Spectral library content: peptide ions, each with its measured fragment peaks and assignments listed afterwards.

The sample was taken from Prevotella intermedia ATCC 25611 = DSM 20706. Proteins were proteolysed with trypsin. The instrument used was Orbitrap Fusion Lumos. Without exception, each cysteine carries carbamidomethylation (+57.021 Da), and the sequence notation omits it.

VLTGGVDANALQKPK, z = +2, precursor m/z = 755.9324
```text
129.1019/10 [y1-H2O+]
147.1126/4 [y1+]
159.0763/3 [int TG]
178.2472/6
185.1645/70 [a2+]
187.1436/4 [int LT-CO]
213.1594/56 [b2+]
214.1178/2 [int GGV]
215.1389/6 [int LT]
216.0976/12 [int TGG]
226.1546/8 [y2-H2O+]
239.1500/5
240.1341/6
242.1500/4 [int LQ]
244.1653/51 [y2+]
257.1608/6 [int QK]
270.1808/4
287.1712/14
296.1967/2 [b3-H2O+]
297.1557/3
313.1871/4 [int ALQ]
314.2073/16 [b3+]
315.1660/12 [int TGGV]
329.1462/2 [int GGVD]
329.1820/3 [int LTGG]
353.2181/6 [b4-H2O+]
354.2487/3 [y3-H2O+]
370.2441/3 [int LQK]
372.1509/6 [int DANA]
372.2603/22 [y3+]
383.2283/2
384.1879/2
400.2548/7 [a5+]
410.2395/5 [b5-H2O+]
412.1818/2
414.2351/5
427.2303/2 [int NALQ]
428.2505/9 [b5+]
430.1925/11
481.3152/2
482.3063/3 [y4-H2O+]
483.2212/2
483.2929/4 [y4-NH3+]
485.2348/5
492.7783/7 [y9++]
499.3234/4 [a6+]
500.3192/18 [y4+]
509.3071/6 [b6-H2O+]
527.3170/4 [b6+]
542.3112/5 [y10++]
562.3122/2 [y11-NH3++]
568.2349/2
570.8215/14 [y11++]
585.2631/2
597.2645/2
599.3325/27 [y12++]
613.2944/5
613.4038/12 [y5+]
615.2716/3
626.3655/3
627.8431/2
632.3386/2
640.8503/11 [y13-H2O++]
649.8563/100 [y13++]
669.2849/2
681.3199/2
684.4397/11 [y6+]
686.3086/3
695.3663/2 [b8-H2O+]
697.3941/8 [y14-H2O++]
706.3984/25 [y14++]
713.3740/2
737.9214/4
738.4196/4
746.9268/21 [parent-H2O++]
782.3685/3
798.4824/23 [y7+]
799.3966/4
826.4008/3
827.4219/2 [b9+]
869.5197/32 [y8+]
880.4526/3 [b10-H2O+]
898.4635/5 [b10+]
927.4516/6
954.4997/2
966.5309/3 [y9-H2O+]
967.5168/7 [y9-NH3+]
984.5454/79 [y9+]
1011.5439/3 [b11+]
1055.5479/6
1083.6121/13 [y10+]
1121.6000/3 [b12-H2O+]
1139.6017/4 [b12+]
1140.6321/25 [y11+]
1180.6345/4 [y12-NH3+]
1197.6562/52 [y12+]
1280.6882/3 [y13-H2O+]
1281.6761/6 [y13-NH3+]
1298.7017/74 [y13+]
1411.7861/3 [y14+]
```
Certainty: 99%

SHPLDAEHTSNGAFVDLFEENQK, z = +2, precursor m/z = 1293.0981
```text
110.0710/8 [Imm-H]
111.9027/5
115.0676/6
117.7966/7
140.0524/8
197.1033/16 [a2+]
208.0716/20
225.0981/100 [b2+]
231.6910/9
237.8724/8
249.9543/10
253.8895/9
255.1392/9
257.1609/12 [y2-H2O+]
258.1450/19 [y2-NH3+]
260.7246/8
275.1714/22 [y2+]
322.1507/23 [b3+]
326.1700/18 [int PLD]
342.6705/9
362.1713/11 [int FVD]
372.1895/12 [y3-NH3+]
389.2146/38 [y3+]
397.2069/13 [int PLDA]
466.1562/9
483.2210/11
500.2468/14 [y4-H2O+]
501.1930/9 [int EENQ]
511.1369/12
518.2572/52 [y4+]
526.2501/34 [int PLDAE]
550.2625/17 [b5+]
621.2983/15 [b6+]
635.3118/17
647.2994/39 [y5+]
663.3115/36 [int PLDAEH]
719.3147/10
746.3463/11
750.3414/31 [b7+]
751.3568/11
764.3571/17
794.3691/30 [y6+]
839.8798/33 [b16++]
887.4052/33 [b8+]
907.4517/49 [y7+]
970.4355/13 [b9-H2O+]
988.4493/24 [b9+]
1022.4722/47 [y8+]
1093.4906/19
1121.5449/15 [y9+]
1172.5428/31 [y21-NH3++]
1181.0521/59 [y21++]
1189.5195/18 [b11+]
1246.5259/12
1268.6147/31 [y10+]
1285.0929/30
1317.5758/15 [b13+]
1339.6282/25
1340.6492/12
1397.6658/10
1454.6550/23
1464.6405/12 [b14+]
1597.7406/18 [y14+]
1678.7456/20 [b16+]
1681.7722/11 [y15-NH3+]
1698.7816/15 [y15+]
1805.1094/11
```
Certainty: 99%

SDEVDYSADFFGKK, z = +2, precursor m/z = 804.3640
```text
98.1195/6
99.3103/6
99.4216/6
102.0543/7 [Imm-E]
111.9425/7
114.8936/8
115.7860/6
115.8893/7
120.0801/12 [Imm-F]
124.9004/8
129.1017/15 [y1-H2O+]
130.0855/8 [y1-NH3+]
131.9240/9
135.7056/9
136.0752/13 [Imm-Y]
147.9784/8
162.6407/9
178.2444/70
191.2853/11
203.0658/94 [b2+]
211.0479/10
222.8372/14
223.7830/13
251.6519/11
273.5819/14
282.0339/11
297.1923/16
304.1125/11 [a3+]
309.1562/17
325.1874/21
326.1337/11
332.1085/100 [b3+]
332.2288/18 [y3+]
379.1722/12
439.8393/11
479.2964/20 [y4+]
516.5908/14
606.2946/13
626.3677/25 [y5+]
636.6854/13
768.3800/16
899.4600/62 [y8+]
976.5431/13
1062.5249/39 [y9+]
1160.5450/16
1177.5505/64 [y10+]
1178.5532/69 [y10+ isotope]
1277.6217/23
1400.9004/15
```
Certainty: 99%

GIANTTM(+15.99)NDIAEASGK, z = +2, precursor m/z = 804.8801
```text
97.6340/13
101.2847/11
103.2989/11
104.9908/12
110.0710/13
115.8723/13
116.2125/13
117.4894/12
129.1018/61 [y1-H2O+]
136.0755/30
139.1389/14
139.6330/14
143.1177/89 [a2+]
147.1127/30 [y1+]
171.1126/67 [b2+]
177.1238/16
178.2463/46
185.0926/17
186.0875/21 [int AN]
204.1345/34 [y2+]
216.0974/29 [int NT]
242.1497/25 [b3+]
258.2673/17
291.1669/88 [y3+]
306.1938/20
354.0864/22
362.2043/70 [y4+]
491.2463/32 [y5+]
562.2842/82 [y6+]
586.7823/21
666.7976/33
671.2645/21
701.3754/23
711.3181/40 [y14-NH3++]
755.9055/21
764.3667/23
784.6539/20
787.4020/52
790.3932/31 [y8+]
796.3731/25 [parent-NH3++]
845.3073/23
875.7620/28
899.3680/22
904.4388/100 [y9+]
987.4716/24 [y10-CH4SO+]
1051.4723/41 [y10+]
1152.5205/79 [y11+]
1236.5441/22 [y12-NH3+]
1367.6162/27 [y13+]
1593.5959/29
```
Certainty: 99%

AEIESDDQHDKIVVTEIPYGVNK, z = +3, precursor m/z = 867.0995
```text
129.1018/16 [y1-H2O+]
130.0862/3 [y1-NH3+]
136.0755/4 [Imm-Y]
147.1126/5 [y1+]
155.0810/7
173.0916/32 [a2+]
197.1283/3
201.0865/61 [b2+]
201.1235/3 [int VT]
210.0244/5
212.1028/3
215.1384/12 [int EI-CO]
217.0809/3 [int ES]
225.1235/4 [int EI-H2O]
225.5836/3
226.1176/6
231.0975/6 [int TE]
237.1228/3
240.0975/11
241.0808/3
241.9485/3
243.1336/15 [int EI]
253.0922/3 [int HD]
257.5818/3
258.1083/9
261.1236/4 [int PY]
261.1554/20 [y2+]
279.0981/3
312.1565/6 [int IES-H2O]
314.1704/16 [b3+]
318.1445/11 [int PYG]
330.1288/4
330.1656/8 [int IES]
344.1815/3 [int TEI]
353.1820/4
354.1647/3
356.5471/3
360.2213/3 [y3+]
389.2174/12
417.2125/9 [int PYGV]
417.2455/16 [y4+]
431.7059/7
435.7963/3
436.6842/3
443.2131/5 [b4+]
447.1945/3
462.2692/3
480.8581/3
531.2556/4 [int PYGVN]
532.2394/5
534.7334/6
549.2645/4
577.7783/3
601.4604/3
626.8076/4
634.7734/4 [b11++]
640.8083/4
659.3522/7
660.3376/8 [y6-NH3+]
677.3613/100 [y6+]
691.3148/6 [b12++]
695.3230/3
740.8582/4
790.4453/21 [y7+]
800.3755/3
826.3311/8
827.2742/4
862.4053/12
919.4868/10 [y8+]
939.4199/6
955.3743/5
1017.9314/4
1020.5352/27 [y9+]
1038.4817/7
1050.4470/6
1068.4565/11
1079.0436/7 [y19++]
1079.5499/14 [y19++ isotope]
1119.6031/25 [y10+]
1134.5551/5 [y20-H2O++]
1137.5483/4
1143.5574/7 [y20++]
1144.0686/12 [y20++ isotope]
1167.5286/8
1191.6073/3
1200.1042/5 [y21++]
1200.6108/9 [y21++ isotope]
1218.6681/11 [y11+]
1232.5902/6
1249.6064/3
1266.5984/6
1268.5374/5 [b11+]
1280.6101/5
1331.7587/6 [y12+]
1379.6823/4
1480.7024/8 [b13+]
1610.7771/7
1718.9304/4
1722.8433/4
1909.3087/4
```
Certainty: 99%

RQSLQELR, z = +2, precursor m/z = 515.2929
```text
84.0442/3 [Imm-E-H2O]
84.0804/5
86.0960/19 [Imm-L/I]
99.2059/1
101.0706/3 [Imm-Q]
102.0545/6 [Imm-E]
110.0708/10
112.0865/10 [Imm-R-NH3]
115.0862/8
116.0703/4
120.0803/3
122.9295/2
129.1019/9
130.0858/2
130.0969/2
136.0752/6
140.0815/6
145.0973/2
147.1124/3
156.1126/2
157.1079/18 [y1-H2O+]
158.0920/13 [y1-NH3+]
173.0913/2
175.1185/46 [y1+]
185.1281/3
185.3730/2
187.1073/9
193.0967/8
197.0910/2
198.1230/2
201.1232/2 [int SL]
213.0855/2
215.1022/11
228.1334/2
237.1351/2
240.1451/3
241.0817/2
244.1649/3
252.4492/2
253.1658/1
267.1070/1
268.1407/2 [b2-NH3+]
271.1764/9 [y2-NH3+]
285.1666/3 [b2+]
288.2026/100 [y2+]
289.6713/2
307.1745/3 [b5++]
313.1497/2
329.1812/3
338.1820/6
359.6659/3
360.1590/15
372.1978/5 [b3+]
382.1364/2
382.2067/2
409.6924/6
417.2452/2 [y3+]
428.7380/2
467.2235/5
468.2580/2 [b4-NH3+]
485.2822/7 [b4+]
485.7690/7
486.2730/7
486.6974/2
491.7746/2
498.2760/3
498.7661/2
500.7909/2
506.2881/6 [parent-H2O++]
506.7803/65 [parent-NH3++]
517.3052/2
528.2791/2 [y4-NH3+]
545.3069/2 [y4+]
565.2261/2
568.3228/2
574.2933/12
581.2689/2
582.2513/16
596.3143/5 [b5-NH3+]
613.3402/14 [b5+]
658.3868/4 [y5+]
697.3614/7
703.3398/2
714.3880/21 [a6+]
718.3220/4
719.3102/14
724.3729/2 [b6-H2O+]
725.3570/15 [b6-NH3+]
742.3826/71 [b6+]
745.4172/13 [y6+]
809.3954/4
818.3829/3
827.4692/8 [a7+]
838.4407/3 [b7-NH3+]
855.4656/15 [b7+]
873.4772/20 [y7+]
883.4542/2
970.5295/9
971.5314/9
```
Certainty: 99%